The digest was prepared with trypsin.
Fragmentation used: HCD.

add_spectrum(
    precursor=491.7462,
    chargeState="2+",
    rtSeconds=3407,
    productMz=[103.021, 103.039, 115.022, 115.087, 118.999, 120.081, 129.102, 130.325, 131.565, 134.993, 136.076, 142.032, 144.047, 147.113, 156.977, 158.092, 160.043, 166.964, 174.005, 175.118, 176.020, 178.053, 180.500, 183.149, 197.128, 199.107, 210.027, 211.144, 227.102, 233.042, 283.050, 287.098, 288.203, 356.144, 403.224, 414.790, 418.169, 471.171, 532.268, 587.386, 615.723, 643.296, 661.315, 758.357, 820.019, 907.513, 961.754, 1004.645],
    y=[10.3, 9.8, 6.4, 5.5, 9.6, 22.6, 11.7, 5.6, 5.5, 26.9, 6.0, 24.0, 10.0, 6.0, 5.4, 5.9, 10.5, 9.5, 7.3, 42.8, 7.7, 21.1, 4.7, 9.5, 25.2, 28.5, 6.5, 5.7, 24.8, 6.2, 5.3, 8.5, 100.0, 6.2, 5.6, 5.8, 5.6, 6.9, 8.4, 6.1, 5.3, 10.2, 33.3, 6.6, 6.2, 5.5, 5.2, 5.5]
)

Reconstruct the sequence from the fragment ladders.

Given a precursor m/z of 491.7462 and a charge of 2+, the neutral mass equals 981.478 Da.

y series, C-terminal residue first, counted from water plus a proton (19.018):
y1 175.118: +156.100 = R
y2 288.203: +113.085 = L/I
y3 403.224: +115.021 = D
y4 532.268: +129.044 = E
y5 661.315: +129.047 = E
y6 758.357: +97.042 = P
How far from the last y ion to MH+? 224.13 = an unread stretch

Together the steps give <224.13>PEEDLR, with each open stretch written as its mass. Any L could be I.

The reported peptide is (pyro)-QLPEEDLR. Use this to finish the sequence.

224.13: (pyro)-QL, 224.116 by calculation
The peptide's calculated mass is 981.477 Da.

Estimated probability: 99%
Interpreted peaks: 288.203 y2 | 175.118 y1 | 661.315 y5 | 197.128 a2 | 643.296 y5-H2O | 532.268 y4 | 471.171 int PEED | 758.357 y6 | 356.144 int PEE | 158.092 y1-NH3 | 403.224 y3